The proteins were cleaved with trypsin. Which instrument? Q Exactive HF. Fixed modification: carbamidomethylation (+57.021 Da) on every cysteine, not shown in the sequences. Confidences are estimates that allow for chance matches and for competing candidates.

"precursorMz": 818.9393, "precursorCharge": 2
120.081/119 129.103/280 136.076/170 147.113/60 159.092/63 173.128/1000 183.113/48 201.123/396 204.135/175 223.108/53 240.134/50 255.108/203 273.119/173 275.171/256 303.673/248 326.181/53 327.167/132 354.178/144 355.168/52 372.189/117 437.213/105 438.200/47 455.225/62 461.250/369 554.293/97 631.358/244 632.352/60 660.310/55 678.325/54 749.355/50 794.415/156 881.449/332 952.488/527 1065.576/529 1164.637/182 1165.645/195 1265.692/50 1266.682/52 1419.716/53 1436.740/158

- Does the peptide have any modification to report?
  Negative.

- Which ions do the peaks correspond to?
  y1 (147.113), y2 (204.135), y3 (275.171), y4 (461.250), y6 (631.358), y7 (794.415), y8 (881.449), y9 (952.488), y10 (1065.576), y11 (1164.637), y12 (1265.692), y14 (1436.740), b2 (201.123), b4 (372.189), y1-H2O (129.103), y14-NH3 (1419.716), b2-H2O (183.113), b3-H2O (240.134), b4-H2O (354.178), b4-NH3 (355.168), b5-H2O (455.225), b6-H2O (554.293), a2 (173.128), GNT-H2O internal (255.108), GNT internal (273.119), immonium Y (136.076), immonium W (159.092), y11 isotope (1165.645)

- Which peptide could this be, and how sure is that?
  TVGNTVLASYGLWAGK (99%)

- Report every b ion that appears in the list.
  b2 and b4.